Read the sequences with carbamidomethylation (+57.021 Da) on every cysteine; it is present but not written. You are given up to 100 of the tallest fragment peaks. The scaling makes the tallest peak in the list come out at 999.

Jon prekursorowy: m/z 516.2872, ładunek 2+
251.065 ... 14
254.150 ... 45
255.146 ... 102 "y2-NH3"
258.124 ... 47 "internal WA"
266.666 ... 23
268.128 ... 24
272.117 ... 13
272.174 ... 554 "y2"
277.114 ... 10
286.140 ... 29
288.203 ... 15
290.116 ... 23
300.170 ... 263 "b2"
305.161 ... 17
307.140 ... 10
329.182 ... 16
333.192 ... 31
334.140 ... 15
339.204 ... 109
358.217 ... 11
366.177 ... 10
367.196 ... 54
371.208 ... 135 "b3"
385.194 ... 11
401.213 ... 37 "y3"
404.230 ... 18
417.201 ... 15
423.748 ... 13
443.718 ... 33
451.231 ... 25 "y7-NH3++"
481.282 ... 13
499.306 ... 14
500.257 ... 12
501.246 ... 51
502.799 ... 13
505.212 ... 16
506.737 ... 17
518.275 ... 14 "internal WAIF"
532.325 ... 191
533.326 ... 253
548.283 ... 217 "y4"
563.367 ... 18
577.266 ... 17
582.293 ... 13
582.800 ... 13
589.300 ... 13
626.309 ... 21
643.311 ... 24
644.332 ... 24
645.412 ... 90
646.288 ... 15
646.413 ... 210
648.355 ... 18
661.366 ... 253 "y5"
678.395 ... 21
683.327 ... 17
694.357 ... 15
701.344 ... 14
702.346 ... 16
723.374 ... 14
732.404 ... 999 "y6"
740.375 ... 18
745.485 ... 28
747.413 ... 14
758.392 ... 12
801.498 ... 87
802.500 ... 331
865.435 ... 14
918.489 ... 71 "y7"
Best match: LWAIFEPR
Confidence in the match: 99%
Lower-ranked matches: n/a
PTMs: none | Matched intensity: 55% | Bond coverage: 6 of 7 | Precursor neutral mass: 1030.560 Da
Apparently also in the isolation window: EVGVLPLFR [z=2] - b3 286.140, y4 532.325, y5 645.412, y7 801.498

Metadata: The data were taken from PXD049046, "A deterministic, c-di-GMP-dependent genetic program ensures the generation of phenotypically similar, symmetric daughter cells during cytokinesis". Species sampled: Myxococcus xanthus. Proteins were digested with trypsin. Instrument used: Orbitrap Exploris 480. Fragmentation used: HCD.